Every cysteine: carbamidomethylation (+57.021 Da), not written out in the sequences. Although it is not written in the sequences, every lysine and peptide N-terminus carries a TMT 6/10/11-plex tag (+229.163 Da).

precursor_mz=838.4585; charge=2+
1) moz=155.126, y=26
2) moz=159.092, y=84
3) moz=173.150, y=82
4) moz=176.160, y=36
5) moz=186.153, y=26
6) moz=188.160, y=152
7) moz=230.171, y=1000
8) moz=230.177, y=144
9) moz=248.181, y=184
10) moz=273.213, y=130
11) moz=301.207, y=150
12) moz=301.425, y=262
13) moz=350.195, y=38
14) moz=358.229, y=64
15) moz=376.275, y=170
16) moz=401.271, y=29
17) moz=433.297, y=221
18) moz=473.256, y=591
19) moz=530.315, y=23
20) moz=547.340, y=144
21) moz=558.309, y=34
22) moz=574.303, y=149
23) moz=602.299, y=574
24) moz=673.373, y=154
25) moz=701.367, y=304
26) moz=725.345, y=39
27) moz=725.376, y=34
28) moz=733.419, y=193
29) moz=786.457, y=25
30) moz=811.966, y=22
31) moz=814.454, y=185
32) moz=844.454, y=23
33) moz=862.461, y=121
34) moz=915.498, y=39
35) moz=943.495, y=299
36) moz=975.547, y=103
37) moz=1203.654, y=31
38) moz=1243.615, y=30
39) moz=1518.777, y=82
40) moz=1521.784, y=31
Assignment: AGDEVLEWNGK
Estimated confidence: 99%
Runners-up: -
Chemical formula: C69[13C]8H120N16[15N]2O23; Precursor error: +2.5 ppm; Bond coverage: 10 of 10; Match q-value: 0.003; From protein: Regulating synaptic membrane exocytosis protein 1 (Rims1, Q99NE5); Residues: 487-497; Order not shown by the fragments: none
Fragment matches:
immonium W: 159.092
intact tag: 230.171
a1: 273.213
b1: 301.207
b2: 358.229
y1: 376.275
y2: 433.297
b3: 473.256
y3-NH3: 530.315
y3: 547.340
a4: 574.303
b4: 602.299
a5: 673.373
b5: 701.367
y4: 733.419
a6: 786.457
b6: 814.454
y5-H2O: 844.454
y5: 862.461
a7: 915.498
b7: 943.495
y6: 975.547
y8: 1203.654
b9: 1243.615

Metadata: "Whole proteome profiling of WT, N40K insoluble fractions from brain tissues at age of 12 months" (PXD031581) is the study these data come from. Origin (species): Mus musculus. Recorded for this sample: run type: fraction series; material: hippocampus; time: 12 months of age; extract: RIPA-insoluble fraction (8 M urea, 2% SDS); tmt mix: wild type and N40K transgenic; fraction: 35. Cleavage enzyme: trypsin. The measurements used Q Exactive HF as the mass spectrometer and HCD for fragmentation.